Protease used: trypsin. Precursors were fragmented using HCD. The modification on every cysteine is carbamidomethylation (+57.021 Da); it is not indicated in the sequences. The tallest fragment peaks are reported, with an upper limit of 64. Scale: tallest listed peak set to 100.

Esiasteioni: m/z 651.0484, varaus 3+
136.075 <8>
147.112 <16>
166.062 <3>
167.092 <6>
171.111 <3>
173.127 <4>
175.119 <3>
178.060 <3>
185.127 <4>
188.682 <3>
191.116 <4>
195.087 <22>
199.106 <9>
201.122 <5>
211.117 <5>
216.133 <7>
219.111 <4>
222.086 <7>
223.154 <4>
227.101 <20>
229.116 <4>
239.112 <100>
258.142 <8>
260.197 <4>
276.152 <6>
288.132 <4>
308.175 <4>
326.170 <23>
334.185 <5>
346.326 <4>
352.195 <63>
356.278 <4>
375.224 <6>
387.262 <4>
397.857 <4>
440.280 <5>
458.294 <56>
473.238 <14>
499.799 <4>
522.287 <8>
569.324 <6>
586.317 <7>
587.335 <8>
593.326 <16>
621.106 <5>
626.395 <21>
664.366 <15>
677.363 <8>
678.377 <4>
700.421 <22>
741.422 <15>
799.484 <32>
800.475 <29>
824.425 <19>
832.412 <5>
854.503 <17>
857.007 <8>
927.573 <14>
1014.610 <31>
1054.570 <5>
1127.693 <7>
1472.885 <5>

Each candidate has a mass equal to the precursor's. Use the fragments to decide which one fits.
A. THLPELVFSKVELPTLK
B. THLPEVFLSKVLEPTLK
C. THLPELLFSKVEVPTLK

The answer is B, THLPEVFLSKVLEPTLK.

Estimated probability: 0.99
Identified fragments: b2 at 239.112, b3 at 352.195, y4 at 458.294, y7 at 799.484, y9 at 1014.610, y14^2 at 800.475, int PEV at 326.170, y6 at 700.421, int PE at 227.101, b7 at 824.425, y1 at 147.112, int PEVF at 473.238, y8 at 927.573, int PT at 199.106, y5 at 587.335, b6 at 677.363, y15^2 at 857.007, int SK at 216.133, int PEVFL at 586.317, y10 at 1127.693, y5-H2O at 569.324, a2 at 211.117, int LS at 201.122, b3-H2O at 334.185, y4-H2O at 440.280, int EV at 229.116, y2 at 260.197, int LS-CO at 173.127, int PT-CO at 171.111